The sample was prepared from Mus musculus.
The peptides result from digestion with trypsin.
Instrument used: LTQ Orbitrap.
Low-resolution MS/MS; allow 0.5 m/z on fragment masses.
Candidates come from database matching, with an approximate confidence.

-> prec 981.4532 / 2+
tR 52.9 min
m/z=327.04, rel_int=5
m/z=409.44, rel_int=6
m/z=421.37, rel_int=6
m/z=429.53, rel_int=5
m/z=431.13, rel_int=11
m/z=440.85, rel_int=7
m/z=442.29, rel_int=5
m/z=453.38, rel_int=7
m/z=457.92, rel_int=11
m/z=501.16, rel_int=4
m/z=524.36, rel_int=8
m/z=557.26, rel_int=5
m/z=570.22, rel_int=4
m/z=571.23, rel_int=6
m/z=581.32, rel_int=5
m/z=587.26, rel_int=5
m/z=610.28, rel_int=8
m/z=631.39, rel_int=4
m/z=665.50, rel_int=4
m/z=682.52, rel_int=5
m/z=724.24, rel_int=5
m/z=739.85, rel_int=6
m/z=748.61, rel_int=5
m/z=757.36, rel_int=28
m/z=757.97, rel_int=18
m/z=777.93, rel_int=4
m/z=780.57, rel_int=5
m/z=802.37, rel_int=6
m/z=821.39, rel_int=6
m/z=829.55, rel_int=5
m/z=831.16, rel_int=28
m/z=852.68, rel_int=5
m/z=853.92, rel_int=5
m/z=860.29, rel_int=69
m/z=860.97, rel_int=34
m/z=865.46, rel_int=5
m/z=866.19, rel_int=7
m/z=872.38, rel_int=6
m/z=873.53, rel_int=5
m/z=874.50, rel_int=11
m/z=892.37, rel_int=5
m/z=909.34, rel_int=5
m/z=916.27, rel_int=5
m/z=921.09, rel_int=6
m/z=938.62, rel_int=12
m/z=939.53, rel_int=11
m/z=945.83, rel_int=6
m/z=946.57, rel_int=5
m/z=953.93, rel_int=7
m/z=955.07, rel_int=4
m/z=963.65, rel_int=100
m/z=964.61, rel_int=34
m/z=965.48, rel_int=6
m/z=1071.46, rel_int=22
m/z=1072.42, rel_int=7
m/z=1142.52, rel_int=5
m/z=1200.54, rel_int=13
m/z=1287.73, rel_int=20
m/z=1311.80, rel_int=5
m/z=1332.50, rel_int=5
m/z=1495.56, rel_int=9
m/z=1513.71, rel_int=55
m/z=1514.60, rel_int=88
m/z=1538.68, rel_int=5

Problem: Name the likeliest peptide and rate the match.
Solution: ITSFPESESYSYETSTK(+6) 99%

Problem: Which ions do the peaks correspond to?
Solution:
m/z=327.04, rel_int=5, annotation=none
m/z=409.44, rel_int=6, annotation=none
m/z=421.37, rel_int=6, annotation=a4
m/z=429.53, rel_int=5, annotation=none
m/z=431.13, rel_int=11, annotation=b4-H2O
m/z=440.85, rel_int=7, annotation=none
m/z=442.29, rel_int=5, annotation=y4
m/z=453.38, rel_int=7, annotation=none
m/z=457.92, rel_int=11, annotation=none
m/z=501.16, rel_int=4, annotation=none
m/z=524.36, rel_int=8, annotation=none
m/z=557.26, rel_int=5, annotation=none
m/z=570.22, rel_int=4, annotation=none
m/z=571.23, rel_int=6, annotation=y5
m/z=581.32, rel_int=5, annotation=none
m/z=587.26, rel_int=5, annotation=none
m/z=610.28, rel_int=8, annotation=none
m/z=631.39, rel_int=4, annotation=none
m/z=665.50, rel_int=4, annotation=none
m/z=682.52, rel_int=5, annotation=none
m/z=724.24, rel_int=5, annotation=none
m/z=739.85, rel_int=6, annotation=none
m/z=748.61, rel_int=5, annotation=none
m/z=757.36, rel_int=28, annotation=y13 2+
m/z=757.97, rel_int=18, annotation=none
m/z=777.93, rel_int=4, annotation=none
m/z=780.57, rel_int=5, annotation=none
m/z=802.37, rel_int=6, annotation=none
m/z=821.39, rel_int=6, annotation=y7
m/z=829.55, rel_int=5, annotation=none
m/z=831.16, rel_int=28, annotation=y14 2+
m/z=852.68, rel_int=5, annotation=none
m/z=853.92, rel_int=5, annotation=none
m/z=860.29, rel_int=69, annotation=none
m/z=860.97, rel_int=34, annotation=none
m/z=865.46, rel_int=5, annotation=none
m/z=866.19, rel_int=7, annotation=none
m/z=872.38, rel_int=6, annotation=none
m/z=873.53, rel_int=5, annotation=none
m/z=874.50, rel_int=11, annotation=y15 2+
m/z=892.37, rel_int=5, annotation=none
m/z=909.34, rel_int=5, annotation=none
m/z=916.27, rel_int=5, annotation=none
m/z=921.09, rel_int=6, annotation=none
m/z=938.62, rel_int=12, annotation=none
m/z=939.53, rel_int=11, annotation=none
m/z=945.83, rel_int=6, annotation=none
m/z=946.57, rel_int=5, annotation=none
m/z=953.93, rel_int=7, annotation=none
m/z=955.07, rel_int=4, annotation=none
m/z=963.65, rel_int=100, annotation=none
m/z=964.61, rel_int=34, annotation=none
m/z=965.48, rel_int=6, annotation=none
m/z=1071.46, rel_int=22, annotation=y9
m/z=1072.42, rel_int=7, annotation=y9 isotope
m/z=1142.52, rel_int=5, annotation=none
m/z=1200.54, rel_int=13, annotation=y10
m/z=1287.73, rel_int=20, annotation=y11
m/z=1311.80, rel_int=5, annotation=none
m/z=1332.50, rel_int=5, annotation=none
m/z=1495.56, rel_int=9, annotation=y13-H2O
m/z=1513.71, rel_int=55, annotation=y13
m/z=1514.60, rel_int=88, annotation=none
m/z=1538.68, rel_int=5, annotation=none

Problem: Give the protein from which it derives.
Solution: Microtubule-associated protein 1B (Map1b, P14873), residues 2010 to 2026.

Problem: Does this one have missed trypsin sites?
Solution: Zero.

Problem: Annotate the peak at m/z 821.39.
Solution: m/z 821.39 is y7: the last 7 residues (SYETSTK), charge 1+.

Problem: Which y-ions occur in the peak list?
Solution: y4, y5, y7, y9, y10, y11, y13, y14 and y15.